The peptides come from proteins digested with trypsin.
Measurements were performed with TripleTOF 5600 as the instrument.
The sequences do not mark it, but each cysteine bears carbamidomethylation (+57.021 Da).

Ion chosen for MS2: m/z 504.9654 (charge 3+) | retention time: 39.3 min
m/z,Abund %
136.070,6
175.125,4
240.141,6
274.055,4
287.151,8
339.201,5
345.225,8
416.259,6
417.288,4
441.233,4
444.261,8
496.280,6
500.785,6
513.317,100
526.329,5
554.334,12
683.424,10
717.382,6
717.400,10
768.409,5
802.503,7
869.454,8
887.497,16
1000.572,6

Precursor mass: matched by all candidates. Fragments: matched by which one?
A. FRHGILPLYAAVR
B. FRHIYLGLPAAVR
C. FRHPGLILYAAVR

B, FRHIYLGLPAAVR.

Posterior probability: 0.99
Peak assignments: 287.151 -> b2-NH3, 339.201 -> int. GLPA, 345.225 -> y3, 416.259 -> y4, 441.233 -> b3, 496.280 -> y5-NH3, 500.785 -> b8++, 513.317 -> y5, 683.424 -> y7, 717.382 -> b5, 887.497 -> b7, 1000.572 -> b8